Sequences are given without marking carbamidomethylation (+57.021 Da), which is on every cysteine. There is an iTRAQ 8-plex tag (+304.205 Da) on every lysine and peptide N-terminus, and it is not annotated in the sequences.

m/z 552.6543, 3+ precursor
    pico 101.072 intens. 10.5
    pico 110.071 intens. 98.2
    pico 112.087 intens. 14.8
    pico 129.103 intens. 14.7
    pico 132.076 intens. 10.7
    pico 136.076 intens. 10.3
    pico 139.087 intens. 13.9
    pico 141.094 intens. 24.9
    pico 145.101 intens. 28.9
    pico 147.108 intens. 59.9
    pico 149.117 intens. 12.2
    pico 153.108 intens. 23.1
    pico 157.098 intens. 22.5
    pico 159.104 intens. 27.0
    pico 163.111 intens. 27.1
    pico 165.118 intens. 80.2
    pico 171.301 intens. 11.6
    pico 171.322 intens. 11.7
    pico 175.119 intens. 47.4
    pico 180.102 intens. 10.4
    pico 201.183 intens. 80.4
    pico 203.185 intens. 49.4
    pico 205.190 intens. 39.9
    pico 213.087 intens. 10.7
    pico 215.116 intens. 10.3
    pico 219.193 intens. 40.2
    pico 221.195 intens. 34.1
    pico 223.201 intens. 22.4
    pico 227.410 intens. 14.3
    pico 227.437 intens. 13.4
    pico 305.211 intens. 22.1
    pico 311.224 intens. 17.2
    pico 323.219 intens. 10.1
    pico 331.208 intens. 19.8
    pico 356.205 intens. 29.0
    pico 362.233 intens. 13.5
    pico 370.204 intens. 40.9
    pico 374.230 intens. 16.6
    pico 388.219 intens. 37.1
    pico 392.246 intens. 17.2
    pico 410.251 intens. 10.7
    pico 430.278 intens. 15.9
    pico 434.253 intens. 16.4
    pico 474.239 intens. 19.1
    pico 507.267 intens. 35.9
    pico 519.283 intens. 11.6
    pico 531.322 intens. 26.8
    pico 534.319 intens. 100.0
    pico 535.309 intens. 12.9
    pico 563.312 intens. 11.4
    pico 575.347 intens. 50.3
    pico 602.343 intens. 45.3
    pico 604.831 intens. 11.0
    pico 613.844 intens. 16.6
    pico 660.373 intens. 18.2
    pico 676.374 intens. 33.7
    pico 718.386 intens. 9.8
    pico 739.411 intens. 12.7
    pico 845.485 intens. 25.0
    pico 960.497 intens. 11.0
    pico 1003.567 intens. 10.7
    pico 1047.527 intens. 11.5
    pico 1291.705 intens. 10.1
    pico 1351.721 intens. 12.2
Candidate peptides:
* SN(deam)GKETVVGR	almost certain
Modified residues: deamidation on N2
Formula: C56[13C]14H122N20[15N]2O23
Calculated monoisotopic mass: 1654.9464 Da
Error: -3.2 ppm
Cleavages seen: 7 of 9
Organism: Capra hircus
Fragment ions: {"175.119": "y1", "331.208": "y3", "430.278": "y4", "531.322": "y5", "660.373": "y6", "575.347": "y8++", "392.246": "b1", "507.267": "b2", "563.312": "b5++", "613.844": "b6++", "215.116": "y2-NH3", "604.831": "b6-H2O++", "112.087": "imm. R-NH3", "305.211": "intact tag"}

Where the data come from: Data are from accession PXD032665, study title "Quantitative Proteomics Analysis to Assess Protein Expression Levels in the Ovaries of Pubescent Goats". The biological source of the sample is Capra hircus. The sample: strain: Anhui white goat; material: ovary; itraq mix: prepubertal and pubertal ovaries. Peptides were produced with trypsin as the protease. Data were collected on Q Exactive HF.